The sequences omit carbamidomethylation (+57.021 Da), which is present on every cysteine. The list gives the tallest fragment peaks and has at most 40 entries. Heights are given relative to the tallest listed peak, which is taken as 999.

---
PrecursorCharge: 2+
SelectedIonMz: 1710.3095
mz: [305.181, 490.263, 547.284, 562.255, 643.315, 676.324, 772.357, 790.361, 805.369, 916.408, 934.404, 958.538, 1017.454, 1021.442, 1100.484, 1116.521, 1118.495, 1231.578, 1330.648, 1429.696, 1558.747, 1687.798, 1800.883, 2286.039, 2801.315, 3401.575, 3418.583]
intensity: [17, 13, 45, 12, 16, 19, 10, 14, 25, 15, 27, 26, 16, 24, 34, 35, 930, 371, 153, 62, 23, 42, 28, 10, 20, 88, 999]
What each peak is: 1118.495: y12; 1231.578: y13; 1330.648: y14; 547.284: y7; 1687.798: y17; 1116.521: b11-H2O; 1100.484: y12-H2O; 1800.883: y18; 805.369: y9; 1021.442: y11; 1558.747: y16; 676.324: y8; 305.181: y3; 643.315: b6-H2O; 1017.454: b10-H2O; 916.408: b9-H2O; 790.361: b7; 490.263: y6; 562.255: b5; 772.357: b7-H2O
Best hit: TMTVEVEGSTVNDQQLEEVVLPSEEEGGGAGTK (99%)
Mods: none
Chemical formula: C141H231N37O59S
Monoisotopic mass: 3418.5934 Da
Precursor mass error: +3.2 ppm
Share of listed intensity explained: 60%
Bond coverage: 14 of 32
Protein match: A-kinase anchor protein 12 (AKAP12, Q02952)
Location: 1641-1673
Observed mass: 3418.604 Da
Order not fixed by the main ion series: T1-E5, V6-E7, G8-Q15, E18-V19, S23-E24, G28-A30, G31-K33

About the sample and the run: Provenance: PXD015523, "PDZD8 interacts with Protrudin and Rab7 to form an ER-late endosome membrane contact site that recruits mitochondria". The sample originates from Homo sapiens. Sample conditions: strain: HCT116; material: cells; treatment: DSP crosslinking; extract: immunoprecipitation, on-bead tryptic digest. Peptides were produced with trypsin as the protease. What were the spectra measured on? Q Exactive Plus. Fragments with a clear isotope pattern were recalculated as singly charged ions.